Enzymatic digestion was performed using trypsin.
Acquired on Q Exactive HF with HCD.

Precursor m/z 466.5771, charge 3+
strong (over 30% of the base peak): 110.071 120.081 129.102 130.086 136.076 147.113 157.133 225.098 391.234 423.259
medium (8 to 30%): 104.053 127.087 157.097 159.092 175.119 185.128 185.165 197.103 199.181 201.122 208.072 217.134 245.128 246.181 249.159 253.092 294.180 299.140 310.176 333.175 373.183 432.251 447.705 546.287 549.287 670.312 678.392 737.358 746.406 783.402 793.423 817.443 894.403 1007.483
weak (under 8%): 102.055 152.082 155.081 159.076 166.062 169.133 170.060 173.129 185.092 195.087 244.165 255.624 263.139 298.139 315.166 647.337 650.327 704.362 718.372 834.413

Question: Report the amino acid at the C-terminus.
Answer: Lysine, symbol K.

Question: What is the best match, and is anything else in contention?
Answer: SHTRDPAEIPFK [99%]

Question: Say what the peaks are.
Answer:
102.06 → Imm-E
110.07 → Imm-H
120.08 → Imm-F
129.10 → y(1)-H2O
130.09 → y(1)-NH3
147.11 → y(1)
197.10 → a(2)
225.10 → b(2)
294.18 → y(2)
298.14 → internal PAE
299.14 → b(5) 2+
373.18 → internal TRD
391.23 → y(3)
447.71 → b(8) 2+
647.34 → y(11)-NH3 2+
894.40 → b(8)
1007.48 → b(9)

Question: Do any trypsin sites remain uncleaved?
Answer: The missed-cleavage count is 1, with no cut after R4.

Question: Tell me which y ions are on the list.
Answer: y1, y2 and y3.

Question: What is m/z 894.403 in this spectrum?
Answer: That's b(8) at m/z 894.403, in other words the first 8 residues (SHTRDPAE), charge 1+.